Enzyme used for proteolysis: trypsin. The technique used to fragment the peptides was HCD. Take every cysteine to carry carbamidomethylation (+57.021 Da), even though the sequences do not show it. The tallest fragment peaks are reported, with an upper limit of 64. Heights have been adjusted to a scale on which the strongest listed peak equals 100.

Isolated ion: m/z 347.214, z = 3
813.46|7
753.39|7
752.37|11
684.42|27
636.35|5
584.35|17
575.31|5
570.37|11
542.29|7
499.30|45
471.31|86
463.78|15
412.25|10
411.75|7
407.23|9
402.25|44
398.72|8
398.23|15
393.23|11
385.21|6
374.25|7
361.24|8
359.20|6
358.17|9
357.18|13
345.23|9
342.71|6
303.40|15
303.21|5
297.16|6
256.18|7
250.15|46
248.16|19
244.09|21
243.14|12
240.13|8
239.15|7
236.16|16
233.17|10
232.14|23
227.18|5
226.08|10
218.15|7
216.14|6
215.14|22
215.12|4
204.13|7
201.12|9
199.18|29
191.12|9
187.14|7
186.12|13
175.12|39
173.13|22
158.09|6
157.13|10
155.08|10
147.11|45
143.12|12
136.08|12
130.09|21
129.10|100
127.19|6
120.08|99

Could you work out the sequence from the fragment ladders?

The precursor appears at m/z 347.214 with charge 3+; its neutral mass is 1038.620 Da.

Beginning at water plus a proton (19.018), read the y ions from the C-terminus:
y1 175.12: +156.10 = R
y2 303.21: +128.09 = K
y3 374.25: +71.04 = A
y4 471.31: +97.06 = P
y5 570.37: +99.06 = V
y6 684.42: +114.05 = N
y7 813.46: +129.04 = E
From the end of the y ladder to the whole peptide (MH+): 226.17 = possibly L/I + L/I

These steps get as far as <gap 226.17>ENVPAKR, leaving the gaps open.

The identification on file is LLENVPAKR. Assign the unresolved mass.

The gap of 226.17 is LL, calculated 226.168.
Total: 1038.619 Da calculated, 1038.620 Da from the precursor.

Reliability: confident
Fragment annotation: 158.09 y1-NH3; 175.12 y1; 199.18 a2; 227.18 b2; 236.16 y4²⁺; 303.21 y2; 342.71 y6²⁺; 357.18 internal-LEN; 374.25 y3; 398.23 y7-H2O²⁺; 398.72 y7-NH3²⁺; 407.23 y7²⁺; 463.78 y8²⁺; 471.31 y4; 570.37 y5; 684.42 y6; 813.46 y7
Probable second peptide in the scan: NKDLAPGIGR, charge 3, m/z 347.53; its peaks: 232.14 y2; 345.23 y3; 358.17 b3; 402.25 y4; 499.30 y5; 542.29 b5